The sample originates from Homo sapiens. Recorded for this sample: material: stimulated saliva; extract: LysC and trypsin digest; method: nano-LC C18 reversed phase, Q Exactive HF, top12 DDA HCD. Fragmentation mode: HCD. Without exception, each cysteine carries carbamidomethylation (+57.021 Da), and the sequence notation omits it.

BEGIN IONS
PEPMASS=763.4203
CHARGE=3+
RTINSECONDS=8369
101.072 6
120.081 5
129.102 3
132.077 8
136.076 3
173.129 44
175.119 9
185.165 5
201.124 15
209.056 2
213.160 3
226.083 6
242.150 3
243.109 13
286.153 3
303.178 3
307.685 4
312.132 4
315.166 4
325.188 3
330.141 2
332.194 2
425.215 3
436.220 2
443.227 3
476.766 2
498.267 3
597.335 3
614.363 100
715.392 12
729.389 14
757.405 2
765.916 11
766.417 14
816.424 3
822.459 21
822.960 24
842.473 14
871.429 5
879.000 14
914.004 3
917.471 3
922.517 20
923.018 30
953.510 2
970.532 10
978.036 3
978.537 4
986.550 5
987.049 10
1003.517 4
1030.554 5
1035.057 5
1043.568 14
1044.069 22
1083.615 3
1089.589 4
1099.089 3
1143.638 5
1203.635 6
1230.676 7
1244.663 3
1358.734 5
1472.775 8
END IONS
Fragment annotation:
175.12  y1
303.18  y2
614.36  y5
307.69  y5²⁺
729.39  y6
842.47  y7
970.53  y8
1083.62  y9
201.12  b2
315.17  b3
443.23  b4
286.15  y2-NH3
597.34  y5-NH3
953.51  y8-NH3
476.77  y8-H2O²⁺
425.22  b4-H2O
173.13  a2
242.15  LQ internal
243.11  NQ internal
312.13  NQS-H2O internal
330.14  NQS internal
101.07  Q immonium
First choice: TVNQSLLTPLHLQIDPTIQR picked at isotope +1 (good, 90%)
Modifications: none | Calculated mass: 2286.2696 Da | Share of listed intensity explained: 45% | Bond coverage: 10 of 19 | Protein: Keratin, type II cytoskeletal 75 (KRT75, O95678) | Protein positions: 125-144 | Neutral mass: 2287.239 Da (M+1 peak) | Order not shown by the fragments: T1-V2, S5-H11, P16-I18